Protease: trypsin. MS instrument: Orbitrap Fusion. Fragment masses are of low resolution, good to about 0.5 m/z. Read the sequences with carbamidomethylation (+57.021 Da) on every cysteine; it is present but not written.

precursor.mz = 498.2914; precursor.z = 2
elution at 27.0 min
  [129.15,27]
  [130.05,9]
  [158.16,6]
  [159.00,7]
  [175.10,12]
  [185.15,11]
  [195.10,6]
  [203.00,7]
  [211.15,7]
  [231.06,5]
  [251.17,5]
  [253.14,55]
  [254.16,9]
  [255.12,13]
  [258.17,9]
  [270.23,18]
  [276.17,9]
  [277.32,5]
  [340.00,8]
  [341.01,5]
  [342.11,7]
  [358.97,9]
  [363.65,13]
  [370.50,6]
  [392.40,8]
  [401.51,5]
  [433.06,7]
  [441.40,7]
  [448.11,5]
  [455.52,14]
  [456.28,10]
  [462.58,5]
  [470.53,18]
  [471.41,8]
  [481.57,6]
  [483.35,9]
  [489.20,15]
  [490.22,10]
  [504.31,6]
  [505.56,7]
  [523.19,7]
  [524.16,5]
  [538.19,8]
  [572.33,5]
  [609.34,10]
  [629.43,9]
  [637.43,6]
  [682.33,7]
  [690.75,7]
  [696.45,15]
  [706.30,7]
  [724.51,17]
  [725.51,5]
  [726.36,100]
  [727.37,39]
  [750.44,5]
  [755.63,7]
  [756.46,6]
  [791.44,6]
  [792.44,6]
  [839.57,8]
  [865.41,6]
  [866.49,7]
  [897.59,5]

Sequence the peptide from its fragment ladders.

The precursor appears at m/z 498.2914 with charge 2+; its neutral mass is 994.568 Da.

y ions, from the C-terminus, starting at water plus a proton (19.018):
y1 175.10: +156.08 = R
y3 358.97: +183.87 = a gap consistent with A + L/I, or P + S
y5 572.33: +213.36 = a gap consistent with G + R, or N + V
y6 629.43: +57.10 = G
y7 726.36: +96.93 = P
How far from the last y ion to MH+? 269.22 = a gap consistent with L/I + R

b ions, from the N-terminus, starting at a proton (1.007):
b2 270.23: +269.22 = a gap consistent with L/I + R
b? 538.19: +267.96 = a gap consistent with H + M
b? 637.43: +99.24 = V
b? 724.51: +87.08 = S
Delta (MH+ - H2O - last b): 253.05 = a gap consistent with P + R

The complement of y 572.33 lies 113.94 from b 538.19: N
The complement of y 175.10 lies 96.97 from b 724.51: P

These steps get as far as (269.22 Da)PGNVSPR, leaving the gaps open.

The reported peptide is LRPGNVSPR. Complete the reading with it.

269.22 = LR (calculated 269.185)
Total: 994.567 Da calculated, 994.568 Da from the precursor.

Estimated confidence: 99%
Fragment matches:
175.10: y1 +R
358.97: y3 +SP
572.33: y5 +NV
629.43: y6 +G
726.36: y7 +P
363.65: y7++
270.23: b2 +LR
538.19: b5 +PGN
637.43: b6 +V
724.51: b7 +S
158.16: y1-NH3
255.12: y2-NH3
342.11: y3-NH3
865.41: y8-NH3
253.14: b2-NH3
706.30: b7-H2O
696.45: a7
489.20: parent-H2O++
725.51: b7 13C
727.37: y7 13C